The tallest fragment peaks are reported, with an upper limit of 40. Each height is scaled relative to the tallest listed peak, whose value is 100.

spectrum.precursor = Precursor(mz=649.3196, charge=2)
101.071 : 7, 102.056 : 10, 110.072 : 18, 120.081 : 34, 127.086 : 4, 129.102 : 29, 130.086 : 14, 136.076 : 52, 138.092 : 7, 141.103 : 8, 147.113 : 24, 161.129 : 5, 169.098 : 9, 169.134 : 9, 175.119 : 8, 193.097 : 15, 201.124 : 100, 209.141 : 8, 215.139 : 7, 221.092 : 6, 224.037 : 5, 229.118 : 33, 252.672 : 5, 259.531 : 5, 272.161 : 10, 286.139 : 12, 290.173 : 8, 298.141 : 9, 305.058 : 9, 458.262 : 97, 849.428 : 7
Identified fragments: 102.056 = Imm-E | 129.102 = y1-H2O | 130.086 = y1-NH3 | 136.076 = Imm-Y | 141.103 = internal PA-CO | 147.113 = y1 | 169.098 = internal PA | 193.097 = internal GY-CO | 201.124 = a2 | 221.092 = internal GY | 229.118 = b2 | 272.161 = y2-H2O | 286.139 = b3 | 290.173 = y2 | 458.262 = y4 | 849.428 = y7
Top candidate: DLGYEYVPAE(+14.02)K
P(correct): 90%
PTMs: methylation on E10; Formula: C60H88N12O20; Intensity explained: 76%; Source protein: Alanine dehydrogenase (ald, Q08352); Position in protein: 357-367

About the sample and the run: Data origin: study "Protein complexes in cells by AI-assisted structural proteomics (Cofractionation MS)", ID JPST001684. The sample was taken from Bacillus subtilis subsp. subtilis str. 168. B. subtilis 168 cells crosslinked in cell with DSSO or untreated, lysed, native size-exclusion co-fractionation, trypsin digestion, C18 cleanup; label-free LC-MS/MS on Q Exactive HF with Ultimate 3000, 90 min gradient; MaxQuant peak lists. The sample: strain: 168. For digestion, trypsin was used.